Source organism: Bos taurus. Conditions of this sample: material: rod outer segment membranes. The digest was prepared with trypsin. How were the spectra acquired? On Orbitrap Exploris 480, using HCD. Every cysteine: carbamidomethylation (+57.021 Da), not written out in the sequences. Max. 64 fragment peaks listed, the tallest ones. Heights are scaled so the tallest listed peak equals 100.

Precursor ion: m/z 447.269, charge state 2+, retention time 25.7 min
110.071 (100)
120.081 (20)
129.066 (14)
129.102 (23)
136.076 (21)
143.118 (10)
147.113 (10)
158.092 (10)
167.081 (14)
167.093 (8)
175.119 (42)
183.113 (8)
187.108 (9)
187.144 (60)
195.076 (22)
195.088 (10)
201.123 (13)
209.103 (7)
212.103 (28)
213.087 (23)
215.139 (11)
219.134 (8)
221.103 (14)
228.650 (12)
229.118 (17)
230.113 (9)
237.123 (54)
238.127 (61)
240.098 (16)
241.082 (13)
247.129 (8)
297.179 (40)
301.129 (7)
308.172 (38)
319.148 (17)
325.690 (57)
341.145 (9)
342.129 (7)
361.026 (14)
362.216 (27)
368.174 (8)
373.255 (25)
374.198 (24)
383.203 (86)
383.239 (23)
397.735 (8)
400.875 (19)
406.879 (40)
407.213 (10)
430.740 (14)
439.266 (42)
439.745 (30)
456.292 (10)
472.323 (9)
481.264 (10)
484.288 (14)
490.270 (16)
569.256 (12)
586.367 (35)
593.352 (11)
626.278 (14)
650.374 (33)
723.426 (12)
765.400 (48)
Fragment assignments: {"175.12": "y1 +R", "472.32": "y4 +AIL", "586.37": "y5 +N", "723.43": "y6 +H", "362.22": "y6²⁺", "397.74": "y7²⁺ +A", "308.17": "b3 +VAH", "247.13": "b5²⁺ +NA", "158.09": "y1-NH3", "238.13": "b5-H2O²⁺", "143.12": "a2", "110.07": "immonium H"}
Peptide candidates: {"VAHNAILR": 0.99}
Mods: none | Calculated mass: 892.5243 Da | Intensity explained: 25% | Backbone bonds with an ion: 6 of 7 | Species: Bos taurus | Neutral mass: 892.523 Da | Order not fixed by the main ion series: none